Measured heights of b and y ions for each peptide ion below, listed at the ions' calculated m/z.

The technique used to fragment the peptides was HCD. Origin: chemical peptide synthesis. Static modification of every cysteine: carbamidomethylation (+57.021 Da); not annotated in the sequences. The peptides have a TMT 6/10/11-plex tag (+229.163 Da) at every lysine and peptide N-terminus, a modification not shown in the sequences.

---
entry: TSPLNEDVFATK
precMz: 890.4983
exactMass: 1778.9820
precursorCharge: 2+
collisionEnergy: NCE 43
mz: [331.22, 376.28, 418.25, 477.32, 515.30, 548.36, 628.39, 695.43, 742.43, 794.50, 871.47, 909.52, 986.50, 1038.57, 1085.57, 1152.61, 1232.64, 1265.69, 1303.67, 1362.75, 1449.78]
intensity: [100, 71, 90, 50, 3, 38, 17, 32, 15, 20, 8, 8, 56, 5, 12, 5, 7, 2, 3, 4, 1]
ion: ["b1", "y1", "b2", "y2", "b3", "y3", "b4", "y4", "b5", "y5", "b6", "y6", "b7", "y7", "b8", "y8", "b9", "y9", "b10", "y10", "y11"]

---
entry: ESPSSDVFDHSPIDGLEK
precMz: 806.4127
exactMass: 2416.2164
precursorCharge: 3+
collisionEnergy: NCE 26
mz: [359.21, 376.28, 446.24, 500.80, 505.32, 544.31, 612.84, 618.40, 665.81, 670.36, 675.42, 709.33, 743.89, 757.85, 790.45, 793.42, 814.39, 832.39, 871.91, 900.42, 903.53, 931.46, 956.96, 986.50, 1000.59, 1021.48, 1078.53, 1087.62, 1193.55]
intensity: [3, 9, 3, 11, 7, 7, 16, 3, 38, 4, 31, 100, 3, 4, 12, 12, 12, 15, 27, 4, 4, 6, 4, 2, 51, 4, 4, 12, 15]
ion: ["b1", "y1", "b2", "y7++", "y2", "y8++", "y9++", "y3", "b10++", "y10++", "y4", "b11++", "y11++", "b12++", "y5", "y12++", "b13++", "b6", "b14++", "b15++", "y6", "b7", "b16++", "y16++", "y7", "b17++", "b8", "y8", "b9"]

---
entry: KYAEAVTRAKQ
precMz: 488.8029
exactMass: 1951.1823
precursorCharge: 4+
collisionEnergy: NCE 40
mz: [147.08, 294.22, 366.24, 375.75, 411.27, 459.95, 466.30, 475.79, 501.82, 504.33, 511.31, 560.84, 566.34, 575.37, 587.43, 601.86, 611.37, 683.39, 1002.63, 1021.61]
intensity: [15, 30, 2, 15, 30, 9, 4, 100, 45, 30, 100, 38, 17, 55, 4, 21, 13, 26, 4, 4]
ion: ["y1", "b1++", "y4++", "b2++", "b3++", "b8+++", "y6++", "b4++", "y7++", "y2", "b5++", "b6++", "y8++", "y3", "b1", "y9++", "b7++", "y10++", "y7", "b5"]

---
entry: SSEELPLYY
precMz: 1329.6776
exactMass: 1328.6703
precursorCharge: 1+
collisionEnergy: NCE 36
mz: [317.20, 345.14, 404.23, 533.28, 555.28, 662.32, 775.40, 872.46, 985.54]
intensity: [7, 4, 7, 37, 1, 100, 24, 8, 4]
ion: ["b1", "y2", "b2", "b3", "y4", "b4", "b5", "b6", "b7"]

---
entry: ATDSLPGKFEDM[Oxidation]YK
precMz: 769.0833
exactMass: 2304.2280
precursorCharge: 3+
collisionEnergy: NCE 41
mz: [301.21, 376.28, 402.26, 517.28, 539.34, 604.31, 614.87, 686.37, 688.40, 717.40, 752.92, 810.44, 814.45, 871.47]
intensity: [34, 31, 13, 100, 19, 69, 11, 3, 5, 36, 5, 18, 2, 4]
ion: ["b1", "y1", "b2", "b3", "y2", "b4", "b8++", "y3", "b9++", "b5", "b10++", "b11++", "b6", "b7"]

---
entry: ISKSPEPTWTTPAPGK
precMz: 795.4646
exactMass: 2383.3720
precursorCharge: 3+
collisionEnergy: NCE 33
mz: [265.68, 301.20, 343.25, 376.28, 394.28, 430.29, 433.30, 437.79, 486.32, 530.35, 550.84, 599.37, 601.39, 649.89, 698.44, 742.93, 787.54, 793.45, 799.49, 843.98, 874.58, 900.54, 1086.61, 1100.67, 1284.71, 1298.77, 1484.85]
intensity: [17, 2, 8, 15, 4, 4, 12, 10, 1, 100, 36, 10, 17, 22, 49, 8, 7, 6, 10, 3, 9, 7, 2, 12, 2, 4, 1]
ion: ["y3++", "y4++", "b1", "y1", "b3++", "b2", "y2", "b4++", "b5++", "y3", "b6++", "b7++", "y4", "b8++", "y5", "b9++", "b3", "b10++", "y6", "b11++", "b4", "y7", "y8", "b6", "y10", "b8", "b9"]

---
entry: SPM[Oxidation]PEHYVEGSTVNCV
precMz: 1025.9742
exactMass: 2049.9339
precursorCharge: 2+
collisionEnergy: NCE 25
mz: [278.12, 317.20, 392.16, 491.23, 561.29, 592.28, 593.79, 658.31, 686.82, 730.34, 736.33, 780.86, 787.39, 830.40, 865.37, 887.42, 924.44, 967.43, 1315.62, 1372.64]
intensity: [26, 24, 44, 14, 25, 10, 18, 14, 12, 17, 17, 28, 13, 28, 22, 100, 21, 69, 31, 9]
ion: ["y2", "b1", "y3", "y4", "b3", "y5", "b8++", "b9++", "b10++", "b11++", "y7", "b12++", "b5", "b13++", "y8", "b14++", "b6", "b15++", "b9", "b10"]

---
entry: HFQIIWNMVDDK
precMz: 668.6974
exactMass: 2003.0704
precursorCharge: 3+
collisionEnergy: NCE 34
mz: [321.68, 353.20, 367.23, 376.28, 378.22, 434.77, 491.30, 514.30, 527.81, 584.83, 606.33, 642.36, 650.35, 705.40, 755.44, 836.44, 868.52, 950.48, 1054.60, 1136.56, 1168.65]
intensity: [64, 1, 9, 44, 75, 24, 38, 11, 25, 44, 100, 39, 16, 57, 48, 20, 47, 16, 3, 8, 4]
ion: ["b3++", "y4++", "b1", "y1", "b4++", "b5++", "y2", "b2", "b6++", "b7++", "y3", "b3", "b8++", "y4", "b4", "y5", "b5", "y6", "b6", "y7", "b7"]

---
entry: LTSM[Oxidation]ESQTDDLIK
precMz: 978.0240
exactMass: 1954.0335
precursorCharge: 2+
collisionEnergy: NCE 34
mz: [343.25, 376.28, 444.30, 489.36, 531.33, 602.44, 678.37, 717.47, 807.41, 832.50, 933.55, 1061.60, 1148.64, 1238.58, 1277.68, 1353.60]
intensity: [43, 100, 27, 23, 17, 63, 3, 40, 7, 10, 13, 3, 13, 7, 3, 7]
ion: ["b1", "y1", "b2", "y2", "b3", "y3", "b4", "y4", "b5", "y5", "y6", "y7", "y8", "b9", "y9", "b10"]

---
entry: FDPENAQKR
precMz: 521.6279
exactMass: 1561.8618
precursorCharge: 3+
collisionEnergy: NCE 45
mz: [175.12, 366.24, 377.24, 423.26, 487.78, 492.27, 532.38, 536.31, 589.32, 660.44, 718.36, 731.47, 832.40, 845.52, 903.44, 974.56, 1031.50, 1071.61, 1186.64]
intensity: [45, 4, 18, 10, 1, 100, 2, 43, 9, 1, 13, 3, 7, 4, 3, 3, 2, 6, 1]
ion: ["y1", "y4++", "b1", "y5++", "y6++", "b2", "y2", "y7++", "b3", "y3", "b4", "y4", "b5", "y5", "b6", "y6", "b7", "y7", "y8"]

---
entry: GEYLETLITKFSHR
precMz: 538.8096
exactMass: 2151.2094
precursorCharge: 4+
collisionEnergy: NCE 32
mz: [175.12, 312.18, 335.53, 373.23, 399.21, 410.92, 416.23, 444.60, 452.27, 502.80, 525.31, 546.28, 559.34, 579.30, 615.88, 666.40, 692.38, 730.92, 821.42, 922.47, 1035.56]
intensity: [10, 2, 2, 5, 4, 1, 19, 5, 12, 66, 2, 11, 100, 78, 41, 74, 49, 40, 31, 19, 6]
ion: ["y1", "y2", "y6+++", "y7+++", "y3", "y8+++", "b2", "y9+++", "y5++", "y6++", "y11+++", "y4", "y7++", "b3", "y8++", "y9++", "b4", "y10++", "b5", "b6", "b7"]

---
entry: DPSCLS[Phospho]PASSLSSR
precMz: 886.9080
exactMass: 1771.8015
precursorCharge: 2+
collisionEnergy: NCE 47
mz: [175.12, 262.15, 345.20, 349.18, 442.25, 462.27, 529.28, 549.30, 636.33, 689.31, 707.37, 802.40, 804.42]
intensity: [35, 8, 100, 17, 6, 6, 10, 11, 7, 17, 4, 4, 21]
ion: ["y1", "y2", "b1", "y3", "b2", "y4", "b3", "y5", "y6", "b4", "y7", "b5", "y8"]